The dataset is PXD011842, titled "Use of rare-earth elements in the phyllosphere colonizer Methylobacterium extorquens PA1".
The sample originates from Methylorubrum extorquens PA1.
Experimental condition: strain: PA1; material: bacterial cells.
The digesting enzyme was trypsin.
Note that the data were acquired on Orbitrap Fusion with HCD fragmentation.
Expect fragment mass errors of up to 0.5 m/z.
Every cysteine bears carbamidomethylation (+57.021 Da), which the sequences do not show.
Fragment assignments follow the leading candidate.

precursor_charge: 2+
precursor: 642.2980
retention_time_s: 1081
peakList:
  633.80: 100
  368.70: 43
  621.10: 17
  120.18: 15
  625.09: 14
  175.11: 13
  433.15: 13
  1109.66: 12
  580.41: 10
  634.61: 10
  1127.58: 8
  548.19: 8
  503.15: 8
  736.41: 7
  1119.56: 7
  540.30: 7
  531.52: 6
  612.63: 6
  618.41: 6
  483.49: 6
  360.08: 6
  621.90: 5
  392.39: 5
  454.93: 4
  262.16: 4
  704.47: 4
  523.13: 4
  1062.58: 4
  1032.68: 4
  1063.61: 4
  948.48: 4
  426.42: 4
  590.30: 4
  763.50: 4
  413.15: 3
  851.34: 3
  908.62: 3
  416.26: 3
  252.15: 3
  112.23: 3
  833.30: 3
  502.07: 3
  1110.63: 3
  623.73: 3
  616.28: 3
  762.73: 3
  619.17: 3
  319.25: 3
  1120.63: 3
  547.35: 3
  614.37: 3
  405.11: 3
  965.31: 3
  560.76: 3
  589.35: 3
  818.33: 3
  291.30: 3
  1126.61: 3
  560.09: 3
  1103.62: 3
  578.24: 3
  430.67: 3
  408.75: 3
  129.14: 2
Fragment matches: y1 +R 175.11; y6 580.41; y7 +R 736.41; y7 2+ 368.70; y12 2+ 540.30; b7 548.19; b13 1109.66; y13-NH3 1119.56; a6 405.11; b6 or y5 433.15; b13 iso1 1110.63; y13-NH3 iso1 1120.63
Suggested sequence: FGGGGGDRFGGGSR, probability 99%
Mods: none | Calculated mass: 1282.5803 Da | Explained intensity: 28% | Bond coverage: 4 of 13 | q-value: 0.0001 | Species: Methylorubrum extorquens | Measured neutral mass: 1282.581 Da